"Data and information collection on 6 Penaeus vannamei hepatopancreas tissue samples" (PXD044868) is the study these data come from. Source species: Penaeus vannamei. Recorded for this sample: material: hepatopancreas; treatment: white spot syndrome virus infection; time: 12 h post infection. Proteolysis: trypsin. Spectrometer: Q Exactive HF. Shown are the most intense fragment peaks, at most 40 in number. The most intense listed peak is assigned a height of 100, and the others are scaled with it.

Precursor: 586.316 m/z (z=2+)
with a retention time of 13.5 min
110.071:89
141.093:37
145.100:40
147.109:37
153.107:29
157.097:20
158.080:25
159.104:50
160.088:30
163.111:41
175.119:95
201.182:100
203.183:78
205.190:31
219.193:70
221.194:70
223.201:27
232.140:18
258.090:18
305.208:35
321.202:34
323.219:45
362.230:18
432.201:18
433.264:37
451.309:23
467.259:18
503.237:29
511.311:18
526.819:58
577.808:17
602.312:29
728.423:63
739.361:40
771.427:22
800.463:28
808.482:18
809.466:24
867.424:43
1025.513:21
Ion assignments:
175.12,y1
432.20,y3
503.24,y4
602.31,y5
739.36,y6
433.26,b1
577.81,prec-NH3²⁺
110.07,imm. H
Best match: (+304.21)-QHVAPC(+57.02)R
How sure: very strong, 99%
Other candidates: n/a
Mods: an iTRAQ 8-plex tag on the N-terminus and carbamidomethylation on C6
Bonds covered: 5 of 6
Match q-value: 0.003
Specificity: one end was not made by the enzyme